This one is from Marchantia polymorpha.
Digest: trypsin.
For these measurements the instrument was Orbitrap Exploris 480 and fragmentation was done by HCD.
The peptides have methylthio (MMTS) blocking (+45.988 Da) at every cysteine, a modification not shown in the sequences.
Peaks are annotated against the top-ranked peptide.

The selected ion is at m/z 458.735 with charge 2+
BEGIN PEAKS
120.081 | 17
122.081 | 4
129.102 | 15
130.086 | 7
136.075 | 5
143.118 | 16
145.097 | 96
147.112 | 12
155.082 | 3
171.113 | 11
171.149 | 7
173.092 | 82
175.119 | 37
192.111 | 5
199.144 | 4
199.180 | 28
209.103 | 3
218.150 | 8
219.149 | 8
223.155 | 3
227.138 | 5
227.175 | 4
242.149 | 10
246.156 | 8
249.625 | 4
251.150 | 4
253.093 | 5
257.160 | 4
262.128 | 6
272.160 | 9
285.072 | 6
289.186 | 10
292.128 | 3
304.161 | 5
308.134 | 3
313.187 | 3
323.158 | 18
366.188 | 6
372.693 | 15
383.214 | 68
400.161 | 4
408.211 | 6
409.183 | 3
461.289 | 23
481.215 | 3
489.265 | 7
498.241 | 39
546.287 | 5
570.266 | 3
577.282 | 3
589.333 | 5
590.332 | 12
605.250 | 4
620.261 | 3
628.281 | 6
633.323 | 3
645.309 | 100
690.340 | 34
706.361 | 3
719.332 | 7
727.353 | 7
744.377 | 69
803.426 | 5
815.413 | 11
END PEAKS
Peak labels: 175.119 is y1 | 246.156 is y2 | 383.214 is y3 | 498.241 is y4 | 249.625 is y4²⁺ | 645.309 is y5 | 323.158 is y5²⁺ | 744.377 is y6 | 372.693 is y6²⁺ | 815.413 is y7 | 408.211 is y7²⁺ | 173.092 is b2 | 272.160 is b3 | 366.188 is y3-NH3 | 481.215 is y4-NH3 | 628.281 is y5-NH3 | 727.353 is y6-NH3 | 155.082 is b2-H2O | 145.097 is a2 | 143.118 is int(AV-CO) | 171.113 is int(AV) | 209.103 is int(HA) | 253.093 is int(DH) | 400.161 is int(FDH) | 120.081 is imm F
Top candidate: TAVFDHAR
How sure: firm, 99%
Modifications: none
Calculated monoisotopic mass: 915.4563 Da
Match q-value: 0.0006
Measured neutral mass: 915.455 Da
Peptide ends: one end was not made by the enzyme
Residues the ladder does not order: none